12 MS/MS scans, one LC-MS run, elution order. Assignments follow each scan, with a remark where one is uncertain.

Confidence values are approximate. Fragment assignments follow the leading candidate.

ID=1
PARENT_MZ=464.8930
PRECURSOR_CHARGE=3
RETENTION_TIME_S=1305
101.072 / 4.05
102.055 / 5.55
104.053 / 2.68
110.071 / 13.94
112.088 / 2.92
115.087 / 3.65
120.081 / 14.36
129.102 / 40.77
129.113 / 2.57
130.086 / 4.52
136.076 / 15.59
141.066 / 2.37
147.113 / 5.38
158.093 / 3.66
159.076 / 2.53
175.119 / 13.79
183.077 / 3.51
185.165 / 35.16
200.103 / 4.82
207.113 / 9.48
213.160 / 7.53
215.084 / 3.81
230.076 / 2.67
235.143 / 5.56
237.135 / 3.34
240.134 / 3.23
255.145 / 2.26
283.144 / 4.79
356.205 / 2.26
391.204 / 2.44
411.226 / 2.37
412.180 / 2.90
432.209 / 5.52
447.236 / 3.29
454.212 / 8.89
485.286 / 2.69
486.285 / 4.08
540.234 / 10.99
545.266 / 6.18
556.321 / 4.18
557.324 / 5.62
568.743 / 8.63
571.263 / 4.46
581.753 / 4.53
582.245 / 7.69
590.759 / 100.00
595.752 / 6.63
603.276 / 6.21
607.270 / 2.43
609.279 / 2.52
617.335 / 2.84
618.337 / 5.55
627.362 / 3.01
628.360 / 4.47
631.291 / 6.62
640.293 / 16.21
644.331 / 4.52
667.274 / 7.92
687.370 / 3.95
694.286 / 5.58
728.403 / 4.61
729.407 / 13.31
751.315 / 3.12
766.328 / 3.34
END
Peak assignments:
  175.12 y1+
  751.32 y6+
  454.21 y7++
  540.23 y9++
  590.76 y10++
  640.29 y11++
  213.16 b2+
  158.09 y1-NH3+
  581.75 y10-H2O++
  582.25 y10-NH3++
  631.29 y11-H2O++
  185.17 a2+
  141.07 int. TG-H2O
  159.08 int. TG
  112.09 imm. R-NH3
  129.11 imm. R
Proposed sequence: LVTGDRNNSSC[Propionamide]R
Posterior probability: 70%
Other possibilities: other [30%]

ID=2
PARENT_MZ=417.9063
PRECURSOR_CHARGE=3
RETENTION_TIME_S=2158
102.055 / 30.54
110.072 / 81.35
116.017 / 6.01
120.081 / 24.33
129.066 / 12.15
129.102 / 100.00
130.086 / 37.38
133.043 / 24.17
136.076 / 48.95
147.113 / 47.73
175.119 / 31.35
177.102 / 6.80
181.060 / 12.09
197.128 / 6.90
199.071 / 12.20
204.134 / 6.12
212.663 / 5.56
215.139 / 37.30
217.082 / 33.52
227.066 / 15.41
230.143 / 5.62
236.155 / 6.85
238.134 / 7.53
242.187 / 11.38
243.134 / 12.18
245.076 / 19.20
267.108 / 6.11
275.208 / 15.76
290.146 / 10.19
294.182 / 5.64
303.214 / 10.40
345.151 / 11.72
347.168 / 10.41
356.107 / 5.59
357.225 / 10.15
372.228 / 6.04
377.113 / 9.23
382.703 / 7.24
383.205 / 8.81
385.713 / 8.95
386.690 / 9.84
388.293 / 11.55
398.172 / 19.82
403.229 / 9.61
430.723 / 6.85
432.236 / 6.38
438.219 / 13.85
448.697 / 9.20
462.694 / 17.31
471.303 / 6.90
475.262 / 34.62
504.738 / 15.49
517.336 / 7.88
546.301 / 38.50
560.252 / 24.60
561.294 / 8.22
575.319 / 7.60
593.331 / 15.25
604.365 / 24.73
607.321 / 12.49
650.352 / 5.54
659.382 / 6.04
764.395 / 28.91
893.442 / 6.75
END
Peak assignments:
  147.11 y1+
  303.21 y2+
  475.26 y4+
  238.13 y4++
  546.30 y5+
  659.38 y6+
  242.19 b2+
  593.33 b5+
  129.10 y1-H2O+
  130.09 y1-NH3+
  575.32 b5-H2O+
  136.08 imm. Y
Proposed sequence: KIYSTLAGN[Deamidated]RK
Posterior probability: 98%

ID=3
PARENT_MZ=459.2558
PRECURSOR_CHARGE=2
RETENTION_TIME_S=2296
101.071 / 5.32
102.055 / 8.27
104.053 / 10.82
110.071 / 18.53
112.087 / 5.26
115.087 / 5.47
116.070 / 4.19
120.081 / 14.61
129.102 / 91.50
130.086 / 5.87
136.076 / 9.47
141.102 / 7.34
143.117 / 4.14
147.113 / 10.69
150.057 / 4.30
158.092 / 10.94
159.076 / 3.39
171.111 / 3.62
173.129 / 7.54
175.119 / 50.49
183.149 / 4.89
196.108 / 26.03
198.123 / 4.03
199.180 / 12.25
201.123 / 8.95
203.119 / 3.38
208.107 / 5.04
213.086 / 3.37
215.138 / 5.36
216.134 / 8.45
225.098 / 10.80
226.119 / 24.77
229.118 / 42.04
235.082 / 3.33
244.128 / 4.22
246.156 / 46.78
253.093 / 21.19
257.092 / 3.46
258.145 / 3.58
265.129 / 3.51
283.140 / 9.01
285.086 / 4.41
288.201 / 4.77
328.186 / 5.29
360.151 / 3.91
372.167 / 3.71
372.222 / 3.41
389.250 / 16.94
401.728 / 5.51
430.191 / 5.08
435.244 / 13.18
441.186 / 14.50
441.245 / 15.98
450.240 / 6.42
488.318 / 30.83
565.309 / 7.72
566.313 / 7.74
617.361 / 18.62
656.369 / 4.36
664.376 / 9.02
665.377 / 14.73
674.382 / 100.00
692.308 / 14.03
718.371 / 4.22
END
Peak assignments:
  175.12 y1+
  288.20 y2+
  389.25 y3+
  488.32 y4+
  617.36 y5+
  674.38 y6+
  244.13 b2+
  430.19 b4+
  158.09 y1-NH3+
  372.22 y3-NH3+
  656.37 y6-H2O+
  226.12 b2-H2O+
  283.14 b3-H2O+
  216.13 a2+
  102.06 imm. E
  112.09 imm. R-NH3
Proposed sequence: [Formyl]-SKGEVTLR
Posterior probability: 70%
Other possibilities: S[Formyl]KGEVTLR [15%]; other [15%]
The fragments leave the site open.

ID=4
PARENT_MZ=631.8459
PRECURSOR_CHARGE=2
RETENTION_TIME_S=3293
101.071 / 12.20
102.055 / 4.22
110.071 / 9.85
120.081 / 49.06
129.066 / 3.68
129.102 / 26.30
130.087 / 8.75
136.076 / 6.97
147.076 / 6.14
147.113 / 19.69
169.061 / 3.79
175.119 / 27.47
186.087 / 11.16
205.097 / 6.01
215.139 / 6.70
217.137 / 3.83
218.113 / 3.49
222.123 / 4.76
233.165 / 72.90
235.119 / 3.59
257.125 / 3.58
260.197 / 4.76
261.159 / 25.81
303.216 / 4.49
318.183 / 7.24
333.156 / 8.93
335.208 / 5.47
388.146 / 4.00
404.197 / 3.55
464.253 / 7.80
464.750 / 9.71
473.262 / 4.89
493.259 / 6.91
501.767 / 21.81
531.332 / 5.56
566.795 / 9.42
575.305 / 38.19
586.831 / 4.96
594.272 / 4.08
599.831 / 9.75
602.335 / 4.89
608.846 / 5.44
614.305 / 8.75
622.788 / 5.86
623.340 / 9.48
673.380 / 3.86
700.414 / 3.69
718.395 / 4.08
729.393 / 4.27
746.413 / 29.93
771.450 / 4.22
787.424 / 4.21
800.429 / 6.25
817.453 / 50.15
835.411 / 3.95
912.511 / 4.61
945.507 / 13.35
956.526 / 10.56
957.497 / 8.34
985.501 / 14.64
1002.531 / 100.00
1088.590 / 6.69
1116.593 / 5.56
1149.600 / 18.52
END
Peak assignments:
  175.12 y1+
  303.22 y2+
  531.33 y4+
  746.41 y6+
  817.45 y7+
  945.51 y8+
  473.26 y8++
  1002.53 y9+
  501.77 y9++
  1149.60 y10+
  575.31 y10++
  261.16 b2+
  318.18 b3+
  1088.59 b10+
  729.39 y6-NH3+
  800.43 y7-NH3+
  464.25 y8-H2O++
  464.75 y8-NH3++
  985.50 y9-NH3+
  493.26 y9-NH3++
  566.80 y10-NH3++
  614.31 b6-NH3+
  233.17 a2+
  623.34 precursor-NH3++
  186.09 int. GQ
  205.10 int. FG
  257.13 int. GQA
  333.16 int. FGQ
  101.07 imm. Q
  120.08 imm. F
Proposed sequence: IFGQANTS[Formyl]LKR
Posterior probability: 80%
Other possibilities: IFGQANT[Formyl]SLKR [5%]
The fragments leave the site open.

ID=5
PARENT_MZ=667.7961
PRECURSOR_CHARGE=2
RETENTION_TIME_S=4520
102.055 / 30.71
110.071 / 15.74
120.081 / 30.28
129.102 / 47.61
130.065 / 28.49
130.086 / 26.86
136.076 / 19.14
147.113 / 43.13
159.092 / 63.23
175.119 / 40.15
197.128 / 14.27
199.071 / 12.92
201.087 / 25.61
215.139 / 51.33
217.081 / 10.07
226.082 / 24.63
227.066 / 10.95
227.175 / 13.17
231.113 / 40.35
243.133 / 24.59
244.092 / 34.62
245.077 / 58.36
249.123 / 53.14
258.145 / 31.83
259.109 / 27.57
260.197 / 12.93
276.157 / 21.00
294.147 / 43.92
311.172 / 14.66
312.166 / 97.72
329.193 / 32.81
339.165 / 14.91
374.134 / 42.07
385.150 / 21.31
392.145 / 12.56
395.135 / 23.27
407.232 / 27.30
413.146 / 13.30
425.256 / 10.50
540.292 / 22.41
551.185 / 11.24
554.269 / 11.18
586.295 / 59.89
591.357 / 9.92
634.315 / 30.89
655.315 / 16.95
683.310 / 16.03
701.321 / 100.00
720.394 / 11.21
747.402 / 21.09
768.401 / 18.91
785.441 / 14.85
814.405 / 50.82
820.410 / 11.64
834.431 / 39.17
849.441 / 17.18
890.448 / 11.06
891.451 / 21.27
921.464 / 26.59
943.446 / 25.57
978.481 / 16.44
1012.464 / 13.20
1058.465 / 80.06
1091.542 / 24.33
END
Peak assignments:
  175.12 y1+
  814.41 y7+
  943.45 y8+
  245.08 b2+
  392.15 b3+
  227.07 b2-H2O+
  374.13 b3-H2O+
  102.06 a1+
  217.08 a2+
  120.08 imm. F
Proposed sequence: EDFEPS[Formyl]VEQAR
Posterior probability: 35%
Other possibilities: other [65%]

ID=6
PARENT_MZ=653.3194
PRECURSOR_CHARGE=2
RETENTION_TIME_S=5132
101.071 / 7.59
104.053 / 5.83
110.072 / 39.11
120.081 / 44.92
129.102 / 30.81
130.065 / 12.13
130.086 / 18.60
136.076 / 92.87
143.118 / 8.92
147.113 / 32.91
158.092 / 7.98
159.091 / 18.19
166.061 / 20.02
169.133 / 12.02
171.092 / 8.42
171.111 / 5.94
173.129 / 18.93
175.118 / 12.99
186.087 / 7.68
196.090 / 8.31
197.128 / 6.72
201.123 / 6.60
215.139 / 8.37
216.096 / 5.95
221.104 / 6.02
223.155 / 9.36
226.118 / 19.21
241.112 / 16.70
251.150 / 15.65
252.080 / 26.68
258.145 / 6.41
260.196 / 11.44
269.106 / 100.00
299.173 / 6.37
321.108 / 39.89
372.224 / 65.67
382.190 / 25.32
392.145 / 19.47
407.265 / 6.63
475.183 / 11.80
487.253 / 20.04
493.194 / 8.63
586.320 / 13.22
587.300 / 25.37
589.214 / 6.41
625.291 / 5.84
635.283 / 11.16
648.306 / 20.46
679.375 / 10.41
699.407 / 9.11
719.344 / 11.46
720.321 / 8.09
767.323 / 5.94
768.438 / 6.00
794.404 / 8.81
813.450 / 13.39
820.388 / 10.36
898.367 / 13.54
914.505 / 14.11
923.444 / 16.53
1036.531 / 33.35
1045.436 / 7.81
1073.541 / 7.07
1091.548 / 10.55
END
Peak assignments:
  147.11 y1+
  372.22 y3+
  487.25 y4+
  586.32 y5+
  699.41 y6+
  813.45 y7+
  914.51 y8+
  321.11 b2+
  392.15 b3+
  493.19 b4+
  720.32 b6+
  129.10 y1-H2O+
  130.09 y1-NH3+
  258.15 y2-NH3+
  475.18 b4-H2O+
  101.07 imm. Q
  136.08 imm. Y
Proposed sequence: [Formyl]-EYATNLVDPQK
Posterior probability: 90%

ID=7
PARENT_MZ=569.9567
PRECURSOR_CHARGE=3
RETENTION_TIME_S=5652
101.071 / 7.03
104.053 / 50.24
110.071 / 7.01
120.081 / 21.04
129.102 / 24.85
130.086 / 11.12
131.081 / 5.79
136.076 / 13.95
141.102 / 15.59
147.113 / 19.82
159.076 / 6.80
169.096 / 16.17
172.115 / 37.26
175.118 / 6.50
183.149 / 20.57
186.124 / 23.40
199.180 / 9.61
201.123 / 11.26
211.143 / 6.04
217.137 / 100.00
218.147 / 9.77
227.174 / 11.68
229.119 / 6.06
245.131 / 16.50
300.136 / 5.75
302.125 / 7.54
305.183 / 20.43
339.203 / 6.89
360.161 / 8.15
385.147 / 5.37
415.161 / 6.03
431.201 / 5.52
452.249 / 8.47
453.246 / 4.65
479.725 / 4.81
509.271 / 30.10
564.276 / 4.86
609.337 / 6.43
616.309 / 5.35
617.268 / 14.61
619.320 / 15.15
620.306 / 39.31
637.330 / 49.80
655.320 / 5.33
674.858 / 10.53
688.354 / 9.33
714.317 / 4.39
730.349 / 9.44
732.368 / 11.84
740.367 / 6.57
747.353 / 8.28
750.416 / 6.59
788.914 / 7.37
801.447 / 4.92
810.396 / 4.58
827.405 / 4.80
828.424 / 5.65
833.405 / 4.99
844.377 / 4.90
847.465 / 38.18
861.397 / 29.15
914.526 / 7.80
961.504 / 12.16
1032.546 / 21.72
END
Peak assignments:
  147.11 y1+
  218.15 y2+
  305.18 y3+
  452.25 y4+
  509.27 y5+
  637.33 y6+
  750.42 y7+
  847.47 y8+
  961.50 y9+
  1032.55 y10+
  609.34 y11++
  674.86 y12++
  732.37 y13++
  788.91 y14++
  245.13 b2+
  360.16 b3+
  747.35 b6+
  861.40 b7+
  431.20 b7++
  479.73 b8++
  129.10 y1-H2O+
  130.09 y1-NH3+
  201.12 y2-NH3+
  619.32 y6-H2O+
  620.31 y6-NH3+
  844.38 b7-NH3+
  217.14 a2+
  833.41 a7+
  564.28 precursor-NH3+++
  131.08 int. SA-CO
  159.08 int. SA
  183.15 int. PI-CO
  211.14 int. PI
  229.12 int. LD
  339.20 int. PIQ
  453.25 int. NPIQ
  101.07 imm. Q
  104.05 imm. M
  120.08 imm. F
Proposed sequence: MLDMK[Carbamidomethyl]ANPIQGFSAK
Posterior probability: 90%

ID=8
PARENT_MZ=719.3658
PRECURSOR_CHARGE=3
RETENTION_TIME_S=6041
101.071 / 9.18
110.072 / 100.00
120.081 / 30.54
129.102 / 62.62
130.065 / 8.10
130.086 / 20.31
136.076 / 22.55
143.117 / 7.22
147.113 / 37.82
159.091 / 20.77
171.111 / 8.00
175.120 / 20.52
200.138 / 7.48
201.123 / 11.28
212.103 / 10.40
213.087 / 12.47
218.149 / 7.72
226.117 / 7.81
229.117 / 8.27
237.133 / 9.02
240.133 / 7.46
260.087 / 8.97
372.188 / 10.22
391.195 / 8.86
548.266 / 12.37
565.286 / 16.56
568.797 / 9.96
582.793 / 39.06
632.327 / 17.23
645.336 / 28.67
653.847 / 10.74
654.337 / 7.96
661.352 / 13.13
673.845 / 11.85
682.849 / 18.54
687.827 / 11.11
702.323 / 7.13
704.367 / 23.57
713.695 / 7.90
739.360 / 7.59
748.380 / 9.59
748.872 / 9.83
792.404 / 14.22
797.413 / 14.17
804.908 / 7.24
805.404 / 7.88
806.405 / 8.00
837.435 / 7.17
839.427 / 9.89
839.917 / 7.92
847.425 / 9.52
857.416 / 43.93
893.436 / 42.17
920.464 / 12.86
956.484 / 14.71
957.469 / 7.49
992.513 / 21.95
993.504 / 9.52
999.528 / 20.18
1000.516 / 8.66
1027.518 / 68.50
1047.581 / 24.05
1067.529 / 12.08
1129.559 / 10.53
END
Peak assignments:
  147.11 y1+
  548.27 y5+
  661.35 y6+
  893.44 y8+
  992.51 y9+
  1129.56 y10+
  565.29 y10++
  645.34 b5+
  857.42 b7+
  956.48 b8+
  1027.52 b9+
  582.79 b10++
  632.33 b11++
  682.85 b12++
  748.38 b13++
  804.91 b14++
  129.10 y1-H2O+
  130.09 y1-NH3+
  372.19 y3-H2O+
  673.85 b12-H2O++
  739.36 b13-H2O++
  839.43 b15-H2O++
  839.92 b15-NH3++
  999.53 a9+
  713.70 precursor-NH3+++
  143.12 int. VA-CO
  171.11 int. VA
  201.12 int. VT
  213.09 int. PD
  237.13 int. HV
  101.07 imm. Q
  110.07 imm. H
  136.08 imm. Y
  805.40 b14++ iso1
Proposed sequence: RDYPLPDVAHVTMLSAS[Formyl]QK
Posterior probability: 70%
Other possibilities: RDYPLPDVAHVTMLS[Formyl]ASQK [20%]
The fragments leave the site open.

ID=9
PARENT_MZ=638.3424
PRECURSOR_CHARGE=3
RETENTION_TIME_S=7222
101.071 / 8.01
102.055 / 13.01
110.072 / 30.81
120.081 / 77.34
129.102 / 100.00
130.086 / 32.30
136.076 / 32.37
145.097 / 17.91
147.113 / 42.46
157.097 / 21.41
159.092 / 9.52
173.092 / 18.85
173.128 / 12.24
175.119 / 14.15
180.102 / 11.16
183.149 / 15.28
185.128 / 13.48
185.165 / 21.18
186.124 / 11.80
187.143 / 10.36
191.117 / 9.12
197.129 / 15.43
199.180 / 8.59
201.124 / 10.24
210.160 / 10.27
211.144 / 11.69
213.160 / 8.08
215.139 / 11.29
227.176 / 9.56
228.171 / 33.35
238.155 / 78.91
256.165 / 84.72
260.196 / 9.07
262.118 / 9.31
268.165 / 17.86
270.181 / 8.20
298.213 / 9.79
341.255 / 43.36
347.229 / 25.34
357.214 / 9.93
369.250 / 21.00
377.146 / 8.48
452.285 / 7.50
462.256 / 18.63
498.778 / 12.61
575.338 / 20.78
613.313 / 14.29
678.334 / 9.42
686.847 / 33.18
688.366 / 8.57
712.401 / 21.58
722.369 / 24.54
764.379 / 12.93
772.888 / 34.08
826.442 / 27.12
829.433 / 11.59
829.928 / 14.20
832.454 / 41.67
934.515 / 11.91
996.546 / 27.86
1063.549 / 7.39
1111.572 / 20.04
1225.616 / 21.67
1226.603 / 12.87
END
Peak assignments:
  147.11 y1+
  260.20 y2+
  347.23 y3+
  462.26 y4+
  575.34 y5+
  712.40 y6+
  826.44 y7+
  996.55 y9+
  498.78 y9++
  1111.57 y10+
  1225.62 y11+
  613.31 y11++
  686.85 y12++
  722.37 y13++
  772.89 y14++
  829.43 y15++
  157.10 b1+
  256.17 b2+
  369.25 b3+
  185.13 b3++
  130.09 y1-NH3+
  678.33 y12-NH3++
  764.38 y14-NH3++
  238.16 b2-H2O+
  452.29 b4-H2O+
  129.10 a1+
  228.17 a2+
  341.26 a3+
  145.10 int. TA-CO
  173.09 int. TA
  173.13 int. SL-CO
  185.17 int. VI-CO
  187.14 int. IT-CO
  197.13 int. IT-H2O
  201.12 int. SL
  213.16 int. VI
  215.14 int. IT
  262.12 int. FN
  377.15 int. FND
  110.07 imm. H
  120.08 imm. F
  829.93 y15++ iso1
Proposed sequence: [Formyl]-KVITAFNDGLNHLDSLK
Posterior probability: 45%
Other possibilities: K[Formyl]VITAFNDGLNHLDSLK [45%]
The fragments leave the site open.

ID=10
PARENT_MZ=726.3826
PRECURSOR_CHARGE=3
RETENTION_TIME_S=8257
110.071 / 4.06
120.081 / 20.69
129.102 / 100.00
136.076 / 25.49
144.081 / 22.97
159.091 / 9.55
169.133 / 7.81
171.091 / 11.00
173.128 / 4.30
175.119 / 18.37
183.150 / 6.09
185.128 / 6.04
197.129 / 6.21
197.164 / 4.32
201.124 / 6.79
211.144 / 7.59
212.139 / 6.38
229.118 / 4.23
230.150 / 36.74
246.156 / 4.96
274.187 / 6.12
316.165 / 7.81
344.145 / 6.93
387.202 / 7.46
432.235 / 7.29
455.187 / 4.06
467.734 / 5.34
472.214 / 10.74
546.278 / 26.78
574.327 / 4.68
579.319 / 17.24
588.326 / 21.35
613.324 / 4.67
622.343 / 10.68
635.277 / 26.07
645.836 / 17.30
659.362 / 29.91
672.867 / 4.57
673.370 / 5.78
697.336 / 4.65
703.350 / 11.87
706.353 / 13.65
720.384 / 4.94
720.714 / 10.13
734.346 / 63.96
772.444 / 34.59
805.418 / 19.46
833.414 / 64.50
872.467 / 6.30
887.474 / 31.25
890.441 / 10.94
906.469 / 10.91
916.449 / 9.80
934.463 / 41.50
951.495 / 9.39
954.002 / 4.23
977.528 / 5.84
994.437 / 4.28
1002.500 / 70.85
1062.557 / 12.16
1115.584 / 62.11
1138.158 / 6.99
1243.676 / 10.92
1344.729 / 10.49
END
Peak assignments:
  175.12 y1+
  246.16 y2+
  432.24 y3+
  546.28 y4+
  659.36 y5+
  772.44 y6+
  887.47 y7+
  1002.50 y8+
  1115.58 y9+
  1243.68 y10+
  622.34 y10++
  1344.73 y11+
  672.87 y11++
  472.21 b4+
  635.28 b5+
  734.35 b6+
  833.41 b7+
  934.46 b8+
  467.73 b8++
  1062.56 b9+
  588.33 b10++
  645.84 b11++
  703.35 b12++
  455.19 b4-NH3+
  916.45 b8-H2O+
  579.32 b10-H2O++
  706.35 a6+
  805.42 a7+
  906.47 a8+
  720.38 precursor-H2O+++
  720.71 precursor-NH3+++
  173.13 int. VT-CO
  201.12 int. VT
  212.14 int. TK-H2O
  229.12 int. LD
  230.15 int. TK
  344.15 int. LDD
  136.08 imm. Y
  159.09 imm. W
  673.37 y11++ iso1
Proposed sequence: S[Formyl]RAEYVVTKLDDLINWAR
Posterior probability: 45%
Other possibilities: [Formyl]-SRAEYVVTKLDDLINWAR [35%]; other [20%]
The fragments leave the site open.

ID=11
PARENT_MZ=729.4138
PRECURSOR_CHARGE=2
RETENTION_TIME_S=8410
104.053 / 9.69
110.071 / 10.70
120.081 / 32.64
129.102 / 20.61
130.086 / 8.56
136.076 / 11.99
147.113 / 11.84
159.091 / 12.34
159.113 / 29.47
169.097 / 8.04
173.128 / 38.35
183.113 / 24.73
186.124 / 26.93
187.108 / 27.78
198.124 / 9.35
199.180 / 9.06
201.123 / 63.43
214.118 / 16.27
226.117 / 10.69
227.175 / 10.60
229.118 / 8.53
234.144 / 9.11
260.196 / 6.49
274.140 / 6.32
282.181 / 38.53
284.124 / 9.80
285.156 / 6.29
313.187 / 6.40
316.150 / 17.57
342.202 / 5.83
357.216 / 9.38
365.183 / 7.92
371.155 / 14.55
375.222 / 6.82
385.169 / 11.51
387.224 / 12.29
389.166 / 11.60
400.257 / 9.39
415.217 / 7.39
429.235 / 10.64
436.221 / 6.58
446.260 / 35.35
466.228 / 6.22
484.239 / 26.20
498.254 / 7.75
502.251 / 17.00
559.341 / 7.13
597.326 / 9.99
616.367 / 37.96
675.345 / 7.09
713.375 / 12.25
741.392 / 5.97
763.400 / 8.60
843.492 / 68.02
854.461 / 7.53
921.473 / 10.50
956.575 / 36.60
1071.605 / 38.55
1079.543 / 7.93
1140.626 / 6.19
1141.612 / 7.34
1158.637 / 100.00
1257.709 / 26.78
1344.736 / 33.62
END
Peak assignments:
  147.11 y1+
  260.20 y2+
  375.22 y3+
  446.26 y4+
  559.34 y5+
  616.37 y6+
  843.49 y8+
  956.58 y9+
  1071.61 y10+
  1158.64 y11+
  1257.71 y12+
  1344.74 y13+
  201.12 b2+
  387.22 b4+
  502.25 b5+
  129.10 y1-H2O+
  130.09 y1-NH3+
  357.22 y3-H2O+
  429.24 y4-NH3+
  713.38 y7-NH3+
  1140.63 y11-H2O+
  1141.61 y11-NH3+
  183.11 b2-H2O+
  282.18 b3-H2O+
  484.24 b5-H2O+
  597.33 b6-H2O+
  173.13 a2+
  159.11 int. SV-CO
  169.10 int. SV-H2O
  187.11 int. SV
  199.18 int. LI-CO
  227.18 int. LI
  229.12 int. DL
  274.14 int. SVS
  285.16 int. ING
  316.15 int. SDL
  342.20 int. DLI
  389.17 int. SVSD
  415.22 int. VSDL
Proposed sequence: ISVSDLINGIAS[Formyl]LK
Posterior probability: 90%

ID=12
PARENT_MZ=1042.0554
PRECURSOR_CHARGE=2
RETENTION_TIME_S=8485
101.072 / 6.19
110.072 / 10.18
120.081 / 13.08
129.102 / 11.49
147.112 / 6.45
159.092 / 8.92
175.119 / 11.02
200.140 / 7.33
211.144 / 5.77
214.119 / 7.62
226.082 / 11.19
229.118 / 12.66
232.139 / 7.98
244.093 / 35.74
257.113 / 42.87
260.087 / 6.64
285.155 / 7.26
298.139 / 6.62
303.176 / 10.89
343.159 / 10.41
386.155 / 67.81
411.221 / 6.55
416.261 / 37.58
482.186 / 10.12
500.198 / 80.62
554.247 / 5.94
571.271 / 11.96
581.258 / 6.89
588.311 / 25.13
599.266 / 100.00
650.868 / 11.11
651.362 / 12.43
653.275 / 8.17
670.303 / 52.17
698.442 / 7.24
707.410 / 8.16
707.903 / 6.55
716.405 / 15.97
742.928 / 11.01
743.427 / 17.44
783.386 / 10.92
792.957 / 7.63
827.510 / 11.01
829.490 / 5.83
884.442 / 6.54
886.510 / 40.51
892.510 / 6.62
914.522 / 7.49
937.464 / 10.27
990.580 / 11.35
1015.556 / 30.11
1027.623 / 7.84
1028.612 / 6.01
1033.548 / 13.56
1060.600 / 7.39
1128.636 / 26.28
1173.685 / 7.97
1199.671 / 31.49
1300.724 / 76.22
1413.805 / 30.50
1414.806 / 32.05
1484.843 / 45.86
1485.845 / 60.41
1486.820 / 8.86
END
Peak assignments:
  175.12 y1+
  232.14 y2+
  303.18 y3+
  416.26 y4+
  588.31 y6+
  716.41 y7+
  829.49 y8+
  886.51 y9+
  1015.56 y10+
  1128.64 y11+
  1199.67 y12+
  1300.72 y13+
  650.87 y13++
  1413.81 y14+
  707.41 y14++
  1484.84 y15+
  742.93 y15++
  257.11 b2+
  386.16 b3+
  500.20 b4+
  599.27 b5+
  670.30 b6+
  783.39 b7+
  884.44 b8+
  482.19 b4-H2O+
  581.26 b5-H2O+
  653.28 b6-NH3+
  937.46 b9-H2O+
  229.12 a2+
  571.27 a5+
  1033.55 precursor-NH3++
  214.12 int. NV
  226.08 int. EN-H2O
  244.09 int. EN
  285.16 int. NVA
  343.16 int. VEN
  743.43 y15++ iso1
  1414.81 y14+ iso1
  1485.85 y15+ iso1
Proposed sequence: [Formyl]-EVENVAITALEGLKGDLAGR
Posterior probability: 90%

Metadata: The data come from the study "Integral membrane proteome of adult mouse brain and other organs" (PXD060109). Organism(s): Mus musculus. Protease used: trypsin.